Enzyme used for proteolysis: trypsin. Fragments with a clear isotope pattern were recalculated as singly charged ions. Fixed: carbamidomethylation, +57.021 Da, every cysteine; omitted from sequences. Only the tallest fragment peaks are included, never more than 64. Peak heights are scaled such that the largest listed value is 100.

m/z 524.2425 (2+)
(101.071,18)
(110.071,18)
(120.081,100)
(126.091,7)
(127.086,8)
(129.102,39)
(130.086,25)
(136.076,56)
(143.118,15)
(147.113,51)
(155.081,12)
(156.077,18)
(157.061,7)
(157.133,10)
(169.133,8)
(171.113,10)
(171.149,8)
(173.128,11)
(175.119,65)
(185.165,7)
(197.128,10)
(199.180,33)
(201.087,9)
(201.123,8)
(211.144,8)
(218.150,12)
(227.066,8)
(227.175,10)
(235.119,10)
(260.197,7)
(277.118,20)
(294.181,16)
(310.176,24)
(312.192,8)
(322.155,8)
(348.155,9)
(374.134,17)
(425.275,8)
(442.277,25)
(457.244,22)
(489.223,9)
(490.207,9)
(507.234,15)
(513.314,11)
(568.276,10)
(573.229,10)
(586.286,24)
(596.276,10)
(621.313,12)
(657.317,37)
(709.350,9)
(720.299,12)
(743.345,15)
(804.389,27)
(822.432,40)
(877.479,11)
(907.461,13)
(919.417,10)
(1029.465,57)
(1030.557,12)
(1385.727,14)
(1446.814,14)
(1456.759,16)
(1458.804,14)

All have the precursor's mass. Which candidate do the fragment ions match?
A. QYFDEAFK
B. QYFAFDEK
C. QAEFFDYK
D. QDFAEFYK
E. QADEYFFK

D, which is QDFAEFYK.

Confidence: 0.99
Peaks accounted for: 101.071: a1; 120.081: Imm-F; 129.102: y1-H2O; 130.086: y1-NH3; 136.076: Imm-Y; 147.113: y1; 227.066: b2-NH3; 310.176: y2; 348.155: internal FAE; 374.134: b3-NH3; 457.244: y3; 568.276: y4-H2O; 573.229: b5-H2O; 586.286: y4; 657.317: y5; 720.299: b6-H2O; 804.389: y6; 919.417: y7